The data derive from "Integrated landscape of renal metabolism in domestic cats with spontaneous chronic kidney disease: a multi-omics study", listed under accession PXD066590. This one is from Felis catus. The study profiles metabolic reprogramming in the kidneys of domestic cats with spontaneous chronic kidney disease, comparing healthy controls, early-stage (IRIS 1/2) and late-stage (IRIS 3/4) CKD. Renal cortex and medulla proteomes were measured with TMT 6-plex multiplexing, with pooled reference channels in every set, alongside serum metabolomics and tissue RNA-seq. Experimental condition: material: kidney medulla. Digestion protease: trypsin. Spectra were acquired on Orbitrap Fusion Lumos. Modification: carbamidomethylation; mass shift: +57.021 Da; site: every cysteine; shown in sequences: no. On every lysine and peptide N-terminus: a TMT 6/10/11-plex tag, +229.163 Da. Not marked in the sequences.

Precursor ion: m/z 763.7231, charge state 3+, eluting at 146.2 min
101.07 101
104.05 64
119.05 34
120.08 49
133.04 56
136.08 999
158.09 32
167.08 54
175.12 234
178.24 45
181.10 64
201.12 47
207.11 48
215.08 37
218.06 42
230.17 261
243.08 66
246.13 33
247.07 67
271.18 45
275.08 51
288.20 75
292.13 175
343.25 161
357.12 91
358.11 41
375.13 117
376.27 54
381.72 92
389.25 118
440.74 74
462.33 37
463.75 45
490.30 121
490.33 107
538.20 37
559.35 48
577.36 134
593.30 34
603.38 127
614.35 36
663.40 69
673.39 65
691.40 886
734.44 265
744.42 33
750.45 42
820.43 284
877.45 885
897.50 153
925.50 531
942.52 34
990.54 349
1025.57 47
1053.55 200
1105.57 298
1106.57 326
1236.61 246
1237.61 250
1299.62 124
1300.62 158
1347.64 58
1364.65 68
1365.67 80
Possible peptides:
1. LFSNAYQMDLGGCITTLR | 0.99
Molecular formula: C97[13C]4H162N25[15N]O30S2
Bond coverage: 15 of 17
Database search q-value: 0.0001
Protein: Aldehyde dehydrogenase domain-containing protein (ALDH1A1, A0ABI7Y9T4)
Residues: 114-131
Neutral mass: 2288.147 Da
Identified fragments:
101.07 101 imm(Q)
104.05 64 imm(M)
119.05 34 unknown
120.08 49 imm(F)
133.04 56 imm(C(cam))
136.08 999 imm(Y)
158.09 32 y1-NH3
167.08 54 unknown
175.12 234 y1
178.24 45 unknown
181.10 64 unknown
201.12 47 unknown
207.11 48 unknown
215.08 37 unknown
218.06 42 int GC
230.17 261 whole tag
243.08 66 unknown
246.13 33 unknown
247.07 67 int MD
271.18 45 y2-NH3
275.08 51 int GGC
288.20 75 y2
292.13 175 int YQ
343.25 161 b1
357.12 91 unknown
358.11 41 unknown
375.13 117 int QMD
376.27 54 unknown
381.72 92 unknown
389.25 118 y3
440.74 74 unknown
462.33 37 a2
463.75 45 unknown
490.30 121 y4
490.33 107 b2
538.20 37 int YQMD
559.35 48 b3-H2O
577.36 134 b3
593.30 34 unknown
603.38 127 y5
614.35 36 unknown
663.40 69 a4
673.39 65 b4-H2O
691.40 886 b4
734.44 265 unknown
744.42 33 b5-H2O
750.45 42 unknown
820.43 284 y7
877.45 885 y8
897.50 153 a6
925.50 531 b6
942.52 34 unknown
990.54 349 y9
1025.57 47 a7
1053.55 200 b7
1105.57 298 y10
1106.57 326 y10 isotope
1236.61 246 y11
1237.61 250 y11 isotope
1299.62 124 b9
1300.62 158 b9 isotope
1347.64 58 y12-NH3
1364.65 68 y12
1365.67 80 y12 isotope